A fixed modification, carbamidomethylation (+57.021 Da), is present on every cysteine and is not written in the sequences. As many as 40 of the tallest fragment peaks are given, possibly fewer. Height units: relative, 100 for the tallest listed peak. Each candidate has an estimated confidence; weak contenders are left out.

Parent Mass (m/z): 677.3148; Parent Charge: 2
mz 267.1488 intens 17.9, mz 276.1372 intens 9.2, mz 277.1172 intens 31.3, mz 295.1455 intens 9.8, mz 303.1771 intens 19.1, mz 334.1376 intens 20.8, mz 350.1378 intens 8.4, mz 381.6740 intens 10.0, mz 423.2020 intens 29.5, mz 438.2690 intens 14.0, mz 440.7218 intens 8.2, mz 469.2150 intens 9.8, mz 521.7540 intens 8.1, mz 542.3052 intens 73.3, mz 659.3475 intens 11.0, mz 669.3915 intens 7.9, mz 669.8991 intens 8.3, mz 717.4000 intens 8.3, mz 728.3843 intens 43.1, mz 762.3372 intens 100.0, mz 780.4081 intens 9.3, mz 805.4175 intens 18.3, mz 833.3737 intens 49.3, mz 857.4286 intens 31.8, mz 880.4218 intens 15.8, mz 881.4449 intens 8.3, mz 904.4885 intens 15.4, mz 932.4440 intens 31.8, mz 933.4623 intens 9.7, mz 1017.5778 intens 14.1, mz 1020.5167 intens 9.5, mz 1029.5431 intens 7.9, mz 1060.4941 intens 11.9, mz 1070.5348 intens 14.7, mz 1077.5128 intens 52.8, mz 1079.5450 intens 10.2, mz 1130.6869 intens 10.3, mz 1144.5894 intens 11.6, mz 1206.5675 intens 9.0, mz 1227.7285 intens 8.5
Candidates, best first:
  FEGYEWPGNVR (secure, 99%)
Modifications: none | Calculated mass: 1352.6149 Da | Precursor error: +0.1 ppm | Share of listed intensity explained: 34% | Cleavages seen: 5 of 10 | Organism: Myxococcus xanthus | Neutral mass: 1352.615 Da
Fragment ions:
- 542.3052: y5
- 1077.5128: y9
- 728.3843: y6
- 857.4286: y7
- 277.1172: b2
- 334.1376: b3
- 1060.4941: y9-NH3
- 350.1378: int EGY

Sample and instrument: Species of origin: Myxococcus xanthus DK 1622. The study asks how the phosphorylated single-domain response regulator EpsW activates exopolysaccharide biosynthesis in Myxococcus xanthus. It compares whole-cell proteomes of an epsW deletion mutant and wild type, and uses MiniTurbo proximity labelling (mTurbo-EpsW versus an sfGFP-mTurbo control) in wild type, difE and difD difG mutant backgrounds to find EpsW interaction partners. Digestion was done with trypsin. Fragmentation by HCD; spectra measured on Orbitrap Exploris 480.